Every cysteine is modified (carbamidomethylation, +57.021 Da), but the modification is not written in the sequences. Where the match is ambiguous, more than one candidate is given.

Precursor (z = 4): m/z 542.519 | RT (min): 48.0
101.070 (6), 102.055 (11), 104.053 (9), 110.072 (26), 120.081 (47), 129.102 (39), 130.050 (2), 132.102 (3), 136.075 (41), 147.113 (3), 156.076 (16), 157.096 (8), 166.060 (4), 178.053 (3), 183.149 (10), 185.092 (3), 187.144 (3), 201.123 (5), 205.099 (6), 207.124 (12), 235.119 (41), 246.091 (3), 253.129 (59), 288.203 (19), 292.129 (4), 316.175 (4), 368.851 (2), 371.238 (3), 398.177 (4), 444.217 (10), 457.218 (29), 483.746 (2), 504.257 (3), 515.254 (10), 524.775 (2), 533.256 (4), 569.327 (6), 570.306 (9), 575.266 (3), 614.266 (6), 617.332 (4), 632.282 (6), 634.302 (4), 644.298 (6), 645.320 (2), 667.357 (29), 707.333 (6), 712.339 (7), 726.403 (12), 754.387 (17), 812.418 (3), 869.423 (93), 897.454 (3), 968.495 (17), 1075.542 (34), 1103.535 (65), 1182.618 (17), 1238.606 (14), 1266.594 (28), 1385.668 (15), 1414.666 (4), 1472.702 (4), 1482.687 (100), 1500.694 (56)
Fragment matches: y1 at 156.08, y2 at 253.13, y4 at 457.22, y5 at 570.31, y6 at 667.36, b4 at 504.26, b5 at 617.33, b6 at 754.39, b7 at 869.42, b8²⁺ at 483.75, b9 at 1103.54, b10 at 1266.59, b11²⁺ at 707.33, b12 at 1500.69, b13³⁺ at 533.26, y2-H2O at 235.12, b12-H2O at 1482.69, a6 at 726.40, a9 at 1075.54, a10 at 1238.61, a12 at 1472.70, int SP-CO at 157.10, int SP at 185.09, int PHYFS at 632.28, Imm-E at 102.06, Imm-H at 110.07, Imm-F at 120.08, Imm-Y at 136.08
Best candidate: FARELHDPHYFSPIGFPH
Conf.: very high, 99%
Other candidates: none close
Modified residues: none | Chemical formula: C104H139N27O25 | Calculated monoisotopic mass: 2166.0435 Da | Cleavages seen: 13 of 17

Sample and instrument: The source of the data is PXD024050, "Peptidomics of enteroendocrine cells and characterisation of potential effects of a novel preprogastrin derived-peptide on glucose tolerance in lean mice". Sampled organism(s): Mus musculus. Protease digestion: not performed. Mass spectrometer used: Q Exactive.